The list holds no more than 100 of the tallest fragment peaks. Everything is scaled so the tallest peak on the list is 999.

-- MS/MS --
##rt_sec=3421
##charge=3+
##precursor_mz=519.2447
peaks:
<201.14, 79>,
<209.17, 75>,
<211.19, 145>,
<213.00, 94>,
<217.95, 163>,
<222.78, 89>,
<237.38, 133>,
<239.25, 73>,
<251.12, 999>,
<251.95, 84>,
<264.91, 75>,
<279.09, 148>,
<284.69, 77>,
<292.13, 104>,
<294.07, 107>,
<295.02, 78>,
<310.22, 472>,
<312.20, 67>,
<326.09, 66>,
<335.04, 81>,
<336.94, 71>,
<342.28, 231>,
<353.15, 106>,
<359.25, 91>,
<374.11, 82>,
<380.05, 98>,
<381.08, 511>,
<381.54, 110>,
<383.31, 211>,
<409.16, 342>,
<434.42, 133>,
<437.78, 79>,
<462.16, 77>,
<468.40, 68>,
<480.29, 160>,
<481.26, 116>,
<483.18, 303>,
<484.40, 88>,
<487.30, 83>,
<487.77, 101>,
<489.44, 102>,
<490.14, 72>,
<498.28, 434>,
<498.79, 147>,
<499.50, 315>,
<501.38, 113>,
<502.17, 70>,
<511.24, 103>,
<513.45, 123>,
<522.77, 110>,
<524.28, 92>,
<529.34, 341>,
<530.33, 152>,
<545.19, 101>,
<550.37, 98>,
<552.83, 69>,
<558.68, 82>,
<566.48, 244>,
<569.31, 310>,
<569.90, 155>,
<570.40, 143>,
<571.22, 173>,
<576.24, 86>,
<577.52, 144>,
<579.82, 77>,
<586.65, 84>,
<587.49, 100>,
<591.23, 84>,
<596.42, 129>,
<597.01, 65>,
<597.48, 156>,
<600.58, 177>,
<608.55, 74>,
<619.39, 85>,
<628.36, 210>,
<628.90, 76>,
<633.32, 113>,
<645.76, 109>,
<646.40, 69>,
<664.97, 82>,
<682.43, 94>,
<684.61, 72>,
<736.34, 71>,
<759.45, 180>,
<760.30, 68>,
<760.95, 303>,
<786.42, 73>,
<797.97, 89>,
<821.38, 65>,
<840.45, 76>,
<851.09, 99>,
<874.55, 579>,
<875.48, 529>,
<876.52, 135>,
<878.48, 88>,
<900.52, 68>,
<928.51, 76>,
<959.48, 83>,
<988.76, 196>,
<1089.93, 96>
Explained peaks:
383.31 → y4
498.28 → y5
569.31 → y6
682.43 → y7
928.51 → y9
279.09 → b2
529.34 → b4
628.36 → b5
759.45 → b6
874.55 → b7
437.78 → b7++
587.49 → b10++
684.61 → b12++
480.29 → y5-H2O
251.12 → a2
501.38 → a4
513.45 → prec-H2O+++
530.33 → b4 M+1
760.30 → b6 M+1
Hits:
1) DYIHVMDLADGHVA, 0.99
Modified residues: none
Calculated monoisotopic mass: 1554.7137 Da
Matched intensity: 30%
Cleavages seen: 9 of 13
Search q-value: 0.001
Neutral mass: 1554.712 Da

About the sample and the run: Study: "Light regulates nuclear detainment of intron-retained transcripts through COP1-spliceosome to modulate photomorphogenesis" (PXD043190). Species sampled: Arabidopsis thaliana. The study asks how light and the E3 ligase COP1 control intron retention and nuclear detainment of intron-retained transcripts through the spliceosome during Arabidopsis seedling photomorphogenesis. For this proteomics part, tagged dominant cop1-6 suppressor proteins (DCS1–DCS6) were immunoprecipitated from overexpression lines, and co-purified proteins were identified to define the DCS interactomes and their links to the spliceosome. The proteins underwent trypsin digestion. Mass spectrometer Orbitrap Fusion, fragmentation HCD. MS2 resolution: low (0.5 m/z tolerance).